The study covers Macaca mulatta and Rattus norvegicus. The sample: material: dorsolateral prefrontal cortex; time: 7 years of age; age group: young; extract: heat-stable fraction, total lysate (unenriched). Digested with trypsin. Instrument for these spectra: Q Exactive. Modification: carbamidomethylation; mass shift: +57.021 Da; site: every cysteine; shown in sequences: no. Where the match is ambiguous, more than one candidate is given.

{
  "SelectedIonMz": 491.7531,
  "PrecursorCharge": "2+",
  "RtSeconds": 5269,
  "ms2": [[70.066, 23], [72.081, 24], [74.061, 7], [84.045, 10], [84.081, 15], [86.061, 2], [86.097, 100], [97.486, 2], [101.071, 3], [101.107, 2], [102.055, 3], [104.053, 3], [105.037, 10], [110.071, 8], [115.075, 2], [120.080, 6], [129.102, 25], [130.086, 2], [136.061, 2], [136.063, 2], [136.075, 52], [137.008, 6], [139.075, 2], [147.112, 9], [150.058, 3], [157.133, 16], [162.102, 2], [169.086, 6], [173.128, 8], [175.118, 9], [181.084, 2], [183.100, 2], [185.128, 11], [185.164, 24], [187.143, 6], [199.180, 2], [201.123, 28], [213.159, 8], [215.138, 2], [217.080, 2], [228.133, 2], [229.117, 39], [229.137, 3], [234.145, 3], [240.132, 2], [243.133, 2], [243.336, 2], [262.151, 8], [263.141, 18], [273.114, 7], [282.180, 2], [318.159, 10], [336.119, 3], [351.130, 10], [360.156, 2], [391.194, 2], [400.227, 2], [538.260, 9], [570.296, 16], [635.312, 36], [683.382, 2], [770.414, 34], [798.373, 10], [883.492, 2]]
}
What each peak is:
ion	m/z
y1 +R	175.12
y2 +S	262.15
y3 +E	391.19
y4 +F	538.26
y5 +P	635.31
y5++	318.16
y6 +Y	798.37
b2 +AL	185.13
a2	157.13
int(ES)	217.08
imm. P	70.07
imm. E-H2O	84.05
imm. L/I	86.10
imm. E	102.06
imm. F	120.08
imm. Y	136.08
Peptide call: ALYPFESR
Match probability: 0.99
Alternative assignments: -
PTMs: none
Formula: C46H67N11O13
Error: -0.3 ppm
Intensity explained: 46%
Cleavages seen: 6 of 7
Neutral mass: 981.492 Da
Order not shown by the fragments: A1-L2